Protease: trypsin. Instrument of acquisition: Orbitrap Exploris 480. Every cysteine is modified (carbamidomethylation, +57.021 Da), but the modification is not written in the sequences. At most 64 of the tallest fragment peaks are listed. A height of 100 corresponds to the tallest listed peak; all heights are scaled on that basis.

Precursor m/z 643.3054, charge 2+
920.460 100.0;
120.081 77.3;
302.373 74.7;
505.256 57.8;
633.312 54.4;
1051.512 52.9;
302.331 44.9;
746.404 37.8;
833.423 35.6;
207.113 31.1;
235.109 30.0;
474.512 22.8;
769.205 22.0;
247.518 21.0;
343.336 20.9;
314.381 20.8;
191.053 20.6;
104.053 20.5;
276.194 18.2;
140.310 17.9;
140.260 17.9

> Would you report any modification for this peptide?
Nope.

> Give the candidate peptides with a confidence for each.
1. FSMSSLQGCIR: 99%

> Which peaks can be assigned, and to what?
  104.053 imm M
  120.081 imm F
  207.113 a2
  235.109 b2
  505.256 y4
  633.312 y5
  746.404 y6
  833.423 y7
  920.460 y8
  1051.512 y9

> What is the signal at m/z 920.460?
Peak m/z 920.460 -> y8: the last 8 residues (SSLQGCIR), charge 1+.

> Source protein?
Small ribosomal subunit protein mS43 (MRP1, P10662), residues 92 to 102.

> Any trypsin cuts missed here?
None.

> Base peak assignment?
You are looking at y8 at m/z 920.460, which corresponds to the last 8 residues (SSLQGCIR), charge 1+.